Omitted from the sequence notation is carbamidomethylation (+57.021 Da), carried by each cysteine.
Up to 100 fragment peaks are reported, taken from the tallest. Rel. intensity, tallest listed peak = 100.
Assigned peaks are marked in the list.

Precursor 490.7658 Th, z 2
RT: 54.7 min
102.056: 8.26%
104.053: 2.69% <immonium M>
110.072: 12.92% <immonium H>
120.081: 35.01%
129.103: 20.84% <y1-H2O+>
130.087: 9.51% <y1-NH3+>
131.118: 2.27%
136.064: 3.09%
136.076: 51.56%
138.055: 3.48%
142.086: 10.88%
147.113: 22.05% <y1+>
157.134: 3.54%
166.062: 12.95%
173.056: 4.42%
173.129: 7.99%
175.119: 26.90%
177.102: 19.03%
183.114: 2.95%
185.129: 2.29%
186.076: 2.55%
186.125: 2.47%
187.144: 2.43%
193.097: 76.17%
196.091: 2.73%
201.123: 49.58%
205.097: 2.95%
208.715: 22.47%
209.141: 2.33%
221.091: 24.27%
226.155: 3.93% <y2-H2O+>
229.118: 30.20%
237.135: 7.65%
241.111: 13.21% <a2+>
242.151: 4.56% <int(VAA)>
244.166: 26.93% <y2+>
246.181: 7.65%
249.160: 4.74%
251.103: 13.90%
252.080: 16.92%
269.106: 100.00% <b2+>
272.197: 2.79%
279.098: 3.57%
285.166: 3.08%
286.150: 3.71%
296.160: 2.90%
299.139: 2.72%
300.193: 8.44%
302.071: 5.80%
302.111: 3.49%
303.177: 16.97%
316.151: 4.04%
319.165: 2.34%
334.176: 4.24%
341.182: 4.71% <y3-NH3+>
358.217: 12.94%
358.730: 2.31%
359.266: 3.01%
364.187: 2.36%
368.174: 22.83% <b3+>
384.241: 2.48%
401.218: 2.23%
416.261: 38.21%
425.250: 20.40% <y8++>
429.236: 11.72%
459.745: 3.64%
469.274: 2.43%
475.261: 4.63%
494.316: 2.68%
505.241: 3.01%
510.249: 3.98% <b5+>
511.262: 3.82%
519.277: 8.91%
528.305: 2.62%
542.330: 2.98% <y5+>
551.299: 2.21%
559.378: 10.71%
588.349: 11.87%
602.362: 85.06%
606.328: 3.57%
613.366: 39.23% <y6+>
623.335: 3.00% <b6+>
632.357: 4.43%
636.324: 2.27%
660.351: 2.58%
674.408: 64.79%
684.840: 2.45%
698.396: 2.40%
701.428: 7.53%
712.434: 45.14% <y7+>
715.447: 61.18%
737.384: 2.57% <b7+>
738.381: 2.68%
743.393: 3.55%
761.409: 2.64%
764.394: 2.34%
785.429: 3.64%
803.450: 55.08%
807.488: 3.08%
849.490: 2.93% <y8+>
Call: MHVAAINPK
Est. probability: 0.90
Runners-up: -
Modifications: none | Elemental formula: C43H73N13O11S | Explained intensity: 27% | Bonds covered: 8 of 8 | Neutral mass: 979.517 Da | Peptide ends: one end was not made by the enzyme

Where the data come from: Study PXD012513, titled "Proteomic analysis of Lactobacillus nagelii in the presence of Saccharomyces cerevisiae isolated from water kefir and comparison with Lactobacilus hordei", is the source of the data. Experimental condition: organism: Liquorilactobacillus hordei; strain: TMW 1.1822; material: whole culture cells; treatment: none (single culture); time: 10 hour; medium: water kefir medium. The sample was digested using trypsin. Fragmentation by HCD; spectra measured on Q Exactive HF.